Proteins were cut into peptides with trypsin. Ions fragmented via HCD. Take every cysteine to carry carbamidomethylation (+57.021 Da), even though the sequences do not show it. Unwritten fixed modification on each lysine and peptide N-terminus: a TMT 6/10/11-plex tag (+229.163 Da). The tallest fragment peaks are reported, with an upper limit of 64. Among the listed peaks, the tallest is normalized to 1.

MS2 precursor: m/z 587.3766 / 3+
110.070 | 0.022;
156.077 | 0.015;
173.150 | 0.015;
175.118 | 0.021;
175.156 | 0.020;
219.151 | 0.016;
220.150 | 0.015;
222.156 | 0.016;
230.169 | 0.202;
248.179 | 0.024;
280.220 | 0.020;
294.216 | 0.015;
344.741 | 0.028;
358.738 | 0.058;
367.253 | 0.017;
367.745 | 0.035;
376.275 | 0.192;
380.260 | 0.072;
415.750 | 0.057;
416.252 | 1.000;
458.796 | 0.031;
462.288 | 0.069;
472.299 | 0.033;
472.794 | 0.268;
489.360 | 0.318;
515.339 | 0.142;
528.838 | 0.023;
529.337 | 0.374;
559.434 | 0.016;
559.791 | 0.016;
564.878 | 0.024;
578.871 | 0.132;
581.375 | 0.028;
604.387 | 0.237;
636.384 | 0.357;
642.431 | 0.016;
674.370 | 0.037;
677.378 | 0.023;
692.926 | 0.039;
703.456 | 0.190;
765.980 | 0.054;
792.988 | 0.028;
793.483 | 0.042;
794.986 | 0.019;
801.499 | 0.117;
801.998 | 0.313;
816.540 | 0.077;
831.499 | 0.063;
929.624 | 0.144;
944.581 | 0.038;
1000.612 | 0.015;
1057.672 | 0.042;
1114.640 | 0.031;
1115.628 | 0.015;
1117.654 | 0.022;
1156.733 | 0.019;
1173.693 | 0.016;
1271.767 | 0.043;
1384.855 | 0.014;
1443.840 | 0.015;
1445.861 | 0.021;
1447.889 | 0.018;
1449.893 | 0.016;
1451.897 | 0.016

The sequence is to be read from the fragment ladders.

Precursor m/z = 587.3766, charge = 3+, neutral mass = 1759.108 Da.

y ladder (C-terminus first), start = water + proton (19.018):
y1 376.275: +357.257 = K(+229.16)
y2 489.360: +113.085 = L/I
y3 604.387: +115.027 = D
y4 703.456: +99.069 = V
y5 816.540: +113.084 = L/I
y6 929.624: +113.084 = L/I
y8 1173.693: +244.069 = perhaps D + E, or M(+15.99) + P (order unknown)
What is left from the last y ion to MH+: 586.42 = K(+229.16) with the terminal +229.16

The b ladder begins at 1.007 (a proton) and is read from the N-terminus:
b? 831.499: +830.492 = an unassigned stretch
b? 944.581: +113.082 = L/I
b? 1057.672: +113.091 = L/I
b? 1156.733: +99.061 = V
b? 1271.767: +115.034 = D
b? 1384.855: +113.088 = L/I
The whole peptide (MH+ - H2O) lies 357.25 above the last b ion, matching K(+229.16)

So far the sequence reads K[gap 244.069]LLVDLK, with masses in place of the unread parts. Each L may be isoleucine.

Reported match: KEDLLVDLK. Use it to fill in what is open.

244.069: ED, 244.070 by calculation
Peptide mass: 1759.106 Da (calculated).

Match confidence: high, 99%
Fragment assignments:
y1 376.28
y2 489.36
y3 604.39
y4 703.46
y5 816.54
y6 929.62
y8 1173.69
b1^2+ 294.22
b2^2+ 358.74
b3 831.50
b3^2+ 416.25
b4 944.58
b4^2+ 472.79
b5 1057.67
b5^2+ 529.34
b6 1156.73
b6^2+ 578.87
b7 1271.77
b7^2+ 636.38
b8 1384.86
b8^2+ 692.93
a1 559.43
precursor-18^3+ 581.38
intact tag 230.17